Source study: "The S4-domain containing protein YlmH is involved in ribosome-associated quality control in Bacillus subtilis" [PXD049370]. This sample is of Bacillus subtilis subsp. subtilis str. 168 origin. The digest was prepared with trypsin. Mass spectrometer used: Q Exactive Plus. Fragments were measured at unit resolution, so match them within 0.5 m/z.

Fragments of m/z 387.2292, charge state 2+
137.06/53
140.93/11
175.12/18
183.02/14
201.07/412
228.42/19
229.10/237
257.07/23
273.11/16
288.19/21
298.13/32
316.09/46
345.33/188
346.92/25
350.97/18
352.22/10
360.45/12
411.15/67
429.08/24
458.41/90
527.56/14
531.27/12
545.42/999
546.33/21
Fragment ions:
| m/z | ion |
|---|---|
| 201.07 | a2 |
| 229.10 | b2 |
| 298.13 | b3-H2O |
| 316.09 | b3 |
| 345.33 | y3 |
| 411.15 | b4-H2O |
| 429.08 | b4 |
| 458.41 | y4 |
| 545.42 | y5 |
| 546.33 | y5 isotope |
Possible peptides:
#1 DISIGLR: confident, 99%
Modified residues: none | Formula: C33H60N10O11 | Precursor error: -0.6 ppm | Intensity explained: 89% | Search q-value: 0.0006 | Observed mass: 772.444 Da | Residues the ladder does not order: D1-I2, G5-R7